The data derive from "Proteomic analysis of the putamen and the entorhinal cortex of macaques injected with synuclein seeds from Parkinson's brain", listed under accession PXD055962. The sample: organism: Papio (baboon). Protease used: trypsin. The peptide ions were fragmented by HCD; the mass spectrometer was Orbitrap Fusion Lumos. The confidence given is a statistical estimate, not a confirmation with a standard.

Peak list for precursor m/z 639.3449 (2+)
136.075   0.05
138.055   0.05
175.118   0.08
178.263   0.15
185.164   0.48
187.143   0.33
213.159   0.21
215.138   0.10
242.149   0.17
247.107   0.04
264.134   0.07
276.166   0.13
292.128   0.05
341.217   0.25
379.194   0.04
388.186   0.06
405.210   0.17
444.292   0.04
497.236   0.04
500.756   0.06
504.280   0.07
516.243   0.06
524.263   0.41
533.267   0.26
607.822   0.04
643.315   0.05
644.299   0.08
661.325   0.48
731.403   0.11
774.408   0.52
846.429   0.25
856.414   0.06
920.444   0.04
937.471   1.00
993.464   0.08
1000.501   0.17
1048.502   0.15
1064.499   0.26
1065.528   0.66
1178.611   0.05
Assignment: VLQYLQQETR (confident)
PTMs: none | Formula: C56H92N16O18 | Precursor error: -1.8 ppm | Backbone bonds with an ion: 9 of 9 | Protein match: Phosphodiesterase (PDE2A, A0A2I3MVC2) | Location: 250-259 | Neutral mass: 1276.675 Da | Order not shown by the fragments: none
Matched peaks:
  136.075 immonium Y
  175.118 y1+
  185.164 a2+
  213.159 b2+
  242.149 int. LQ
  264.134 int. QY-CO
  276.166 y2+
  292.128 int. QY
  341.217 b3+
  379.194 y6-NH3++
  388.186 y3-NH3+
  405.210 y3+
  504.280 b4+
  516.243 y4-NH3+
  524.263 y8-H2O++
  533.267 y4+
  643.315 y5-H2O+
  644.299 y5-NH3+
  661.325 y5+
  774.408 y6+
  920.444 y7-NH3+
  937.471 y7+
  1048.502 y8-NH3+
  1065.528 y8+
  1178.611 y9+